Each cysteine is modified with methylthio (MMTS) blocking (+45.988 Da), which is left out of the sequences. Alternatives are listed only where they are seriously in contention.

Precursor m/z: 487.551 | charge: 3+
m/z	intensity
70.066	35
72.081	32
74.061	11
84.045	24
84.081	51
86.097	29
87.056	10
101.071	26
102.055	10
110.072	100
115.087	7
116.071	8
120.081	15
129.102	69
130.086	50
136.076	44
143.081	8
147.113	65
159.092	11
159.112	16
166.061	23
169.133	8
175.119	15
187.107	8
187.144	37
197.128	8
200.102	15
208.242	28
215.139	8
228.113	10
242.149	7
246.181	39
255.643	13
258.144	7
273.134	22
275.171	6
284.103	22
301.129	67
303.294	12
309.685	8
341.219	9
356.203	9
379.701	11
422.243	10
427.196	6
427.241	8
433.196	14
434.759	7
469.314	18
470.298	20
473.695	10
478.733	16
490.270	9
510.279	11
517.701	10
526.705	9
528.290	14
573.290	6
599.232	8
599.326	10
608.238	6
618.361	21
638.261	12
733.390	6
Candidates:
- YHTINGHNCEVK	highly likely
Modifications: only the fixed ones
Elemental formula: C61H93N19O19S2
Calculated mass: 1459.6337 Da
Explained intensity: 54%
Bond coverage: 6 of 11
Precursor neutral mass: 1459.631 Da
Residues the ladder does not order: T3-I4, N5-H7, N8-E10
Identified fragments:
70.066	35	unassigned
72.081	32	imm. V
74.061	11	y1^2
84.045	24	imm. E-H2O
84.081	51	imm. K-NH3
86.097	29	imm. L/I
87.056	10	imm. N
101.071	26	unassigned
102.055	10	imm. E
110.072	100	imm. H
115.087	7	unassigned
116.071	8	unassigned
120.081	15	unassigned
129.102	69	y1-H2O
130.086	50	y1-NH3
136.076	44	imm. Y
143.081	8	unassigned
147.113	65	y1
159.092	11	unassigned
159.112	16	unassigned
166.061	23	unassigned
169.133	8	unassigned
175.119	15	unassigned
187.107	8	unassigned
187.144	37	unassigned
197.128	8	unassigned
200.102	15	unassigned
208.242	28	unassigned
215.139	8	unassigned
228.113	10	unassigned
242.149	7	unassigned
246.181	39	y2
255.643	13	unassigned
258.144	7	unassigned
273.134	22	a2
275.171	6	unassigned
284.103	22	unassigned
301.129	67	b2
303.294	12	unassigned
309.685	8	unassigned
341.219	9	unassigned
356.203	9	unassigned
379.701	11	unassigned
422.243	10	unassigned
427.196	6	unassigned
427.241	8	unassigned
433.196	14	y11^3
434.759	7	unassigned
469.314	18	unassigned
470.298	20	unassigned
473.695	10	y8^2
478.733	16	unassigned
490.270	9	unassigned
510.279	11	unassigned
517.701	10	unassigned
526.705	9	unassigned
528.290	14	unassigned
573.290	6	unassigned
599.232	8	b10-H2O^2
599.326	10	unassigned
608.238	6	b10^2
618.361	21	unassigned
638.261	12	y5
733.390	6	unassigned

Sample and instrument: The sample was obtained from Mus musculus. The sample: strain: TSGFP trophoblast stem cell line; material: trophoblast stem cells; genotype: Tbl1x-3xFlag overexpression; treatment: PD0325901; dose: 3 µM; extract: anti-FLAG co-immunoprecipitation of nuclear extract, on-bead digest; method: Q Exactive HF. Digest: trypsin. The fragments were produced by HCD.